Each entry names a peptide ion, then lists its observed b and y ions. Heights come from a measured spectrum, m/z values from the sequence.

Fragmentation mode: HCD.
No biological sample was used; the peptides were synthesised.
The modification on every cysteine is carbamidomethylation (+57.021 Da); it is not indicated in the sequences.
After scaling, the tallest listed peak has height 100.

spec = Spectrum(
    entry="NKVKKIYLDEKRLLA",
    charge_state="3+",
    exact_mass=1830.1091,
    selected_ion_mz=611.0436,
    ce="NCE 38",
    msms=[(243.1452, 40, "b2+"), (342.2136, 45, "b3+"), (365.2345, 19, "y6++"), (437.7791, 12, "b7++"), (472.3242, 24, "y4+"), (560.8217, 9, "y9++"), (600.4191, 46, "y5+"), (617.3637, 10, "y10++"), (681.4112, 27, "y11++"), (729.4617, 53, "y6+"), (745.4587, 38, "y12++"), (794.9929, 25, "y13++"), (844.4887, 100, "y7+"), (957.5728, 56, "y8+"), (1120.6361, 65, "y9+"), (1233.7201, 25, "y10+"), (1361.8151, 12, "y11+")]
)

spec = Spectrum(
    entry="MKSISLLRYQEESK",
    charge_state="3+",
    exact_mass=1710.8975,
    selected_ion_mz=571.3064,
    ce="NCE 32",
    msms=[(147.1128, 8, "y1+"), (234.1448, 24, "y2+"), (260.1427, 11, "b2+"), (347.1747, 4, "b3+"), (363.1874, 4, "y3+"), (470.2302, 1, "y7++"), (492.2300, 3, "y4+"), (526.7722, 2, "y8++"), (583.3142, 3, "y9++"), (626.8303, 19, "y10++"), (683.3723, 14, "y11++"), (726.8883, 100, "y12++"), (783.3519, 2, "y6+"), (790.9358, 20, "y13++"), (939.4531, 2, "y7+"), (1052.5371, 2, "y8+"), (1165.6212, 1, "y9+"), (1252.6532, 5, "y10+")]
)

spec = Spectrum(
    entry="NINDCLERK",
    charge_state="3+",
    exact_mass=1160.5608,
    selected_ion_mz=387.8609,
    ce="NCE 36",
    msms=[(147.1128, 15, "y1+"), (152.1106, 10, "y2++"), (216.6319, 3, "y3++"), (228.1343, 7, "b2+"), (273.1739, 10, "y4++"), (303.2139, 60, "y2+"), (353.1892, 52, "y5++"), (410.7027, 26, "y6++"), (432.2565, 100, "y3+"), (457.2041, 2, "b4+"), (467.7242, 12, "y7++"), (545.3406, 80, "y4+"), (705.3712, 57, "y5+"), (820.3982, 27, "y6+"), (934.4411, 8, "y7+")]
)

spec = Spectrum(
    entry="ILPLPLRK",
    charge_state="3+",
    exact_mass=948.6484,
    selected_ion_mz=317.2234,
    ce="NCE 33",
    msms=[(147.1128, 20, "y1+"), (227.1754, 4, "b2+"), (257.1790, 13, "y4++"), (303.2139, 4, "y2+"), (362.2474, 1, "y6++"), (416.2980, 8, "y3+"), (513.3508, 100, "y4+"), (626.4348, 15, "y5+"), (723.4875, 3, "y6+")]
)

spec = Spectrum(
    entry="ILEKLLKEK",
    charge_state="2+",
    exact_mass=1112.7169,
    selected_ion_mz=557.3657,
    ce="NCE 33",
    msms=[(147.1128, 82, "y1+"), (227.1754, 47, "b2+"), (276.1554, 21, "y2+"), (356.2180, 10, "b3+"), (379.7604, 10, "y6++"), (404.2504, 34, "y3+"), (444.2816, 20, "y7++"), (484.3130, 37, "b4+"), (500.8237, 73, "y8++"), (517.3344, 33, "y4+"), (597.3970, 29, "b5+"), (630.4185, 50, "y5+"), (710.4811, 13, "b6+"), (758.5134, 49, "y6+"), (887.5560, 100, "y7+"), (967.6187, 10, "b8+"), (1000.6401, 36, "y8+")]
)

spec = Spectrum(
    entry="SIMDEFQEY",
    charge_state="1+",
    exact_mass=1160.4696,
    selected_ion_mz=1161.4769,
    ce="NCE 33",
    msms=[(182.0812, 65, "y1+"), (201.1234, 100, "b2+"), (311.1237, 8, "y2+"), (332.1638, 18, "b3+"), (439.1823, 10, "y3+"), (447.1908, 57, "b4+"), (576.2334, 41, "b5+"), (723.3018, 14, "b6+"), (851.3604, 5, "b7+"), (980.4030, 3, "b8+")]
)

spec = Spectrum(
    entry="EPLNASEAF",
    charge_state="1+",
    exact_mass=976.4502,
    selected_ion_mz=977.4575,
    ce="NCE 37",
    msms=[(166.0863, 100, "y1+"), (227.1026, 81, "b2+"), (237.1234, 69, "y2+"), (340.1867, 44, "b3+"), (454.2296, 100, "b4+"), (525.2667, 38, "b5+"), (612.2988, 25, "b6+")]
)

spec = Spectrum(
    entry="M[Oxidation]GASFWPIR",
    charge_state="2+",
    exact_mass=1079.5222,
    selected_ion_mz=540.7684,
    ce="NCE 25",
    msms=[(175.1190, 11, "y1+"), (205.0641, 49, "b2+"), (276.1013, 49, "b3+"), (288.2030, 3, "y2+"), (359.7054, 2, "y5++"), (363.1333, 11, "b4+"), (385.2558, 90, "y3+"), (438.7400, 1, "y7++"), (510.2017, 8, "b5+"), (571.3351, 53, "y4+"), (696.2810, 13, "b6+"), (718.4035, 34, "y5+"), (805.4355, 100, "y6+"), (876.4727, 21, "y7+"), (906.4178, 2, "b8+"), (933.4941, 20, "y8+")]
)

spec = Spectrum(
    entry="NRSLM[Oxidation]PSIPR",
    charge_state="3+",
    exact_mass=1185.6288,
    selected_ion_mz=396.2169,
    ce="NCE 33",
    msms=[(175.1190, 13, "y1+"), (271.1513, 6, "b2+"), (272.1717, 20, "y2+"), (285.1739, 8, "y5++"), (309.6550, 2, "b5++"), (358.1833, 22, "b3+"), (385.2558, 12, "y3+"), (471.2674, 100, "b4+"), (472.2878, 36, "y4+"), (569.3406, 93, "y5+"), (618.3028, 12, "b5+")]
)

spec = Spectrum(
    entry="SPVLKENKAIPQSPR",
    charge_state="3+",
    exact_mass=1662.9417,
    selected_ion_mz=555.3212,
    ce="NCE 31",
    msms=[(175.1190, 2, "y1+"), (272.1717, 3, "y2+"), (292.6612, 35, "y5++"), (349.2032, 3, "y6++"), (359.2037, 4, "y3+"), (448.7693, 3, "y8++"), (484.2822, 5, "b9++"), (487.2623, 7, "y4+"), (505.7907, 2, "y9++"), (540.8242, 4, "b10++"), (570.3120, 4, "y10++"), (584.3151, 100, "y5+"), (634.3595, 17, "y11++"), (654.3821, 1, "b6+"), (690.9016, 6, "y12++"), (697.3992, 11, "y6+"), (740.4357, 8, "y13++"), (768.4250, 10, "b7+"), (896.5200, 3, "b8+"), (967.5571, 2, "b9+"), (1010.5742, 1, "y9+"), (1080.6411, 2, "b10+"), (1139.6167, 2, "y10+")]
)

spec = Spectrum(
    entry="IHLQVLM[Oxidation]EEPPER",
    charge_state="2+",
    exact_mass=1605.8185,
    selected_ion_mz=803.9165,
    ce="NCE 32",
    msms=[(175.1190, 8, "y1+"), (251.1503, 100, "b2+"), (364.2343, 45, "b3+"), (401.2143, 4, "y3+"), (492.2929, 16, "b4+"), (498.2671, 63, "y4+"), (591.3613, 15, "b5+"), (627.3097, 9, "y5+"), (704.4454, 6, "b6+"), (747.3745, 20, "y12++"), (756.3522, 7, "y6+"), (851.4808, 2, "b7+"), (903.3876, 10, "y7+"), (980.5234, 2, "b8+"), (1016.4717, 16, "y8+"), (1109.5659, 6, "b9+"), (1115.5402, 12, "y9+"), (1243.5988, 18, "y10+"), (1356.6827, 23, "y11+")]
)

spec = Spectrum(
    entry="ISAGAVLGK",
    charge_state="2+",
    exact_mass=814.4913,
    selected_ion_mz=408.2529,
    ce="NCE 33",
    msms=[(147.1128, 27, "y1+"), (201.1234, 35, "b2+"), (204.1343, 34, "y2+"), (317.2183, 72, "y3+"), (416.2867, 24, "y4+"), (499.2875, 11, "b6+"), (544.3453, 29, "y6+"), (615.3824, 49, "y7+"), (702.4145, 100, "y8+")]
)

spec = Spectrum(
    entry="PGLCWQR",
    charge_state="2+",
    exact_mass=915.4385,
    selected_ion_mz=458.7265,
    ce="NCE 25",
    msms=[(155.0815, 38, "b2+"), (175.1190, 11, "y1+"), (268.1656, 15, "b3+"), (303.1775, 7, "y2+"), (325.1474, 3, "y4++"), (381.6894, 4, "y5++"), (410.2001, 1, "y6++"), (428.1962, 9, "b4+"), (489.2568, 25, "y3+"), (614.2755, 2, "b5+"), (649.2875, 55, "y4+"), (742.3341, 4, "b6+"), (762.3716, 33, "y5+"), (819.3930, 100, "y6+")]
)